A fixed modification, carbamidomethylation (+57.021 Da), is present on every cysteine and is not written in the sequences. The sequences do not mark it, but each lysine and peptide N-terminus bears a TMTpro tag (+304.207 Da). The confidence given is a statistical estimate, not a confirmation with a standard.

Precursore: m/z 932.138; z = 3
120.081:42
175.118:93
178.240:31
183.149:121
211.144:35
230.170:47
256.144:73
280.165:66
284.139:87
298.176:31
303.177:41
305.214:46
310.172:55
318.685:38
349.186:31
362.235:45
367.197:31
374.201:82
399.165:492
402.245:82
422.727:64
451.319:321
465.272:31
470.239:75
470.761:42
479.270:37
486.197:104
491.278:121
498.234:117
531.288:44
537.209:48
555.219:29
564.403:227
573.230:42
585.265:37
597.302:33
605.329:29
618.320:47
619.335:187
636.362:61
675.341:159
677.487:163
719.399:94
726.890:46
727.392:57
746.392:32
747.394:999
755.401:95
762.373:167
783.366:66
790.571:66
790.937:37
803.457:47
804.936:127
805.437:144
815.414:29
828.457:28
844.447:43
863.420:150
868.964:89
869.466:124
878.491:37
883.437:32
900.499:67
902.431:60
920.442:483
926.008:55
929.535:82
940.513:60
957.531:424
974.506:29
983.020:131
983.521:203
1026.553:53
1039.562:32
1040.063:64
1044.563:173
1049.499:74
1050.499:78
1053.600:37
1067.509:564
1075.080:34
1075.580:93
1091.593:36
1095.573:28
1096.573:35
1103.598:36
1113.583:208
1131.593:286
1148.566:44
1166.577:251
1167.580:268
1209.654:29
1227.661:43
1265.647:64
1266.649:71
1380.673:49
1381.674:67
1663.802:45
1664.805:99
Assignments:
  175.118 y1 +R
  303.177 y2 +Q
  402.245 y3 +V
  531.288 y4 +E
  618.320 y5 +S
  675.341 y6 +G
  762.373 y7 +S
  863.420 y8 +T
  920.442 y9 +G
  1067.509 y10 +F
  1166.577 y11 +V
  1265.647 y12 +V
  1380.673 y13 +D
  1663.802 y15 +PW
  362.235 b1 +G
  491.278 b2 +E
  619.335 b3 +Q
  747.394 b4 +Q
  844.447 b5 +P
  957.531 b6 +I
  1044.563 b7 +S
  1131.593 b8 +S
  902.431 y9-H2O
  1049.499 y10-H2O
  1148.566 y11-H2O
  940.513 b6-NH3
  1026.553 b7-H2O
  1113.583 b8-H2O
  719.399 a4
  929.535 a6
  1103.598 a8
  183.149 PI-CO internal
  211.144 PI internal
  256.144 PW-CO internal
  280.165 PIS-H2O internal
  284.139 PW internal
  298.176 PIS internal
  399.165 PWD internal
  486.197 SPWD internal
  498.234 PWDV internal
  597.302 PWDVV internal
  120.081 immonium F
  305.214 tag ion
  1050.499 y10-H2O isotope
  1167.580 y11 isotope
  1266.649 y12 isotope
  1381.674 y13 isotope
Peptide candidates:
1. GEQQPISSPWDVVFGTSGSEVQR [near certain, 99%]
Modifications: only the fixed ones | Chemical formula: C116[13C]7H189N31[15N]2O41 | Source protein: NHL repeat-containing protein 2 (NHLRC2, Q8NBF2) | Residues the ladder does not order: P9-W10

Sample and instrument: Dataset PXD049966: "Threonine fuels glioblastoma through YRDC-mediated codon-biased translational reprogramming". Material from Homo sapiens was analysed. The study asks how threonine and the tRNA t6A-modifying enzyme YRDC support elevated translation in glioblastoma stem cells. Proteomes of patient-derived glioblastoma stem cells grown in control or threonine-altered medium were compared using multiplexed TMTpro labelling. Sample conditions: strain: GSC456; material: glioblastoma stem cells; health: glioblastoma; fraction: 04. The digesting enzyme was trypsin. Acquired on Orbitrap Fusion Lumos with HCD.